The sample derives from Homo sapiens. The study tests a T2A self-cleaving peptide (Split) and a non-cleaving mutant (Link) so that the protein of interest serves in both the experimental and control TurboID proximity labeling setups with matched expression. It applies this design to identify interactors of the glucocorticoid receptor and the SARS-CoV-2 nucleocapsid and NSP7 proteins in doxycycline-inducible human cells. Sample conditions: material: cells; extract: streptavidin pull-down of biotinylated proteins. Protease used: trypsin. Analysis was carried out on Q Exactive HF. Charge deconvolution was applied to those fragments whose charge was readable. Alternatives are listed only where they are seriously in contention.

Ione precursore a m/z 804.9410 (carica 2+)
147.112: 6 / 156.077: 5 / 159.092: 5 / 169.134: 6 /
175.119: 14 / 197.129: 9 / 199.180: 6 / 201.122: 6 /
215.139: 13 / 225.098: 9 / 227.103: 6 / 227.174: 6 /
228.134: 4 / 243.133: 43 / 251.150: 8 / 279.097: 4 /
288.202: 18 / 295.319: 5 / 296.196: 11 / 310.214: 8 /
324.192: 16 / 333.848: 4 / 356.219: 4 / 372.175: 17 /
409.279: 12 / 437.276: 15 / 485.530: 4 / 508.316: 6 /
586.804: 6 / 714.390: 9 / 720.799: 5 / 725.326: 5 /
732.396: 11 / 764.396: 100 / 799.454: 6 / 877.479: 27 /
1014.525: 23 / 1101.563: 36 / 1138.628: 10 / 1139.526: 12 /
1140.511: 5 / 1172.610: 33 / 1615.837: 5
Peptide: [Gln->pyro-Glu]-QVLIASHLPSYELR 99%
Modifications: cyclisation to pyroglutamate on the N-terminus | Elemental formula: C74H117N19O21 | Monoisotopic mass: 1607.8671 Da | Precursor error: +0.2 ppm | Intensity explained: 75% | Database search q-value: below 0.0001 | Source protein: Acetyl-CoA carboxylase 1 (ACACA, Q13085) | Protein's organism: Homo sapiens | Order taken from the database: Q1-L3, P9-E12
Identified fragments: 175.119 [y_1+]; 288.202 [y_2+]; 764.396 [y_6+]; 877.479 [y_7+]; 1014.525 [y_8+]; 1101.563 [y_9+]; 1172.610 [y_10+]; 586.804 [y_10++]; 324.192 [b_3+]; 437.276 [b_4+]; 508.316 [b_5+]; 732.396 [b_7+]; 714.390 [b_7-H2O+]; 296.196 [a_3+]; 409.279 [a_4+]; 199.180 [LI-CO internal]; 215.139 [EL-CO internal]; 225.098 [SH internal]; 227.174 [LI internal]; 243.133 [EL internal]; 251.150 [HL internal]